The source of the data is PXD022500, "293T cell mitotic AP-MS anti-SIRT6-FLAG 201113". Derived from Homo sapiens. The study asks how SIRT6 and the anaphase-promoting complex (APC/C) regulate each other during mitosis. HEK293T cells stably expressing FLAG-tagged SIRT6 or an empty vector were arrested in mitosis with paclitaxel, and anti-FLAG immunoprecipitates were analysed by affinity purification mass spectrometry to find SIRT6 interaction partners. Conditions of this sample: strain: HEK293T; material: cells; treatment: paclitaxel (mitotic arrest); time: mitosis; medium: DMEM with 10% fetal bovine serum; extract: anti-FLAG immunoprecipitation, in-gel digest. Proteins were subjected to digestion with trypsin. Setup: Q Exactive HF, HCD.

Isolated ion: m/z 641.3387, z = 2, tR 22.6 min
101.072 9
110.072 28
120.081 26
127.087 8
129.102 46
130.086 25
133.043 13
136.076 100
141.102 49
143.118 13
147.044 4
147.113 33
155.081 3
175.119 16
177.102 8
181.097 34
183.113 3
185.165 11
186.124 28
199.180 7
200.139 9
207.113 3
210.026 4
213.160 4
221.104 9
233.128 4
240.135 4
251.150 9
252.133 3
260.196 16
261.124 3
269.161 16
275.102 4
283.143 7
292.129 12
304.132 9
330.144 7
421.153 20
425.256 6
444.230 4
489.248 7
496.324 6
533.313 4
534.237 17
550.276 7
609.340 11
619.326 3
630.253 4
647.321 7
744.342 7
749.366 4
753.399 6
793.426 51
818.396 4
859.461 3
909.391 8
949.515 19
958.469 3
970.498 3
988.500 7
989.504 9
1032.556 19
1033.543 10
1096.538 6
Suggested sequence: K(+57.02)M(+15.99)GVPYC(+57.02)IIK (likely, 70%); (+57.02)-KM(+15.99)GVPYC(+57.02)IIK (unlikely, 20%)
These differ only in where the modification sits.
Organism: Homo sapiens
Observed mass: 1280.663 Da
Fragment annotation (first sequence): 147.11 -> y1; 260.20 -> y2; 533.31 -> y4; 793.43 -> y6; 949.52 -> y8; 1096.54 -> y9; 489.25 -> b4; 749.37 -> b6; 909.39 -> b7; 129.10 -> y1-H2O; 130.09 -> y1-NH3; 1032.56 -> y9-CH4SO; 269.16 -> b2-CH4SO; 609.34 -> parent-CH4SO^2; 304.13 -> internal M(+15.99)GV; 421.15 -> internal PYC(+57.02); 534.24 -> internal PYC(+57.02)I; 647.32 -> internal PYC(+57.02)II; 133.04 -> C(cam) immonium; 136.08 -> Y immonium